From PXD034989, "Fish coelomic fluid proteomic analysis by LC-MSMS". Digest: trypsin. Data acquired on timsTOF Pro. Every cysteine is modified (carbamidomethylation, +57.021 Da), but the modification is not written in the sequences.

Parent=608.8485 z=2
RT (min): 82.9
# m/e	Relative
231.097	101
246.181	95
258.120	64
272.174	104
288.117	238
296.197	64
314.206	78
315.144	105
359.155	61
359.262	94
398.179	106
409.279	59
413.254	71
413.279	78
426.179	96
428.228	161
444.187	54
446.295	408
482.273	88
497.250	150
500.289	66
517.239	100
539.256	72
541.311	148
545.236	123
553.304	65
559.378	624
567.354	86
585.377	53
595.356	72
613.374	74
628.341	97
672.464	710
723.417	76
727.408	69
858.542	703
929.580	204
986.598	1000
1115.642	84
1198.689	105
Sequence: TEGAWILSLVK
ID confidence: 0.99
Modifications: none
Formula: C57H93N13O16
Precursor error: -3.2 ppm
Intensity explained: 75%
Backbone bonds with an ion: 9 of 10
Neutral mass: 1215.682 Da
Explained peaks:
y(2) +VK 246.181
y(3) +L 359.262
y(4) +S 446.295
y(5) +L 559.378
y(6) +I 672.464
y(7) +W 858.542
y(8) +A 929.580
y(9) +G 986.598
y(10) +E 1115.642
b(2) +TE 231.097
b(3) +G 288.117
b(4) +A 359.155
b(5) +W 545.236
a(5) 517.239
internal ILS-H2O 296.197
internal ILS 314.206
internal GAW 315.144
internal WIL 413.254
internal GAWI 428.228
internal EGAW 444.187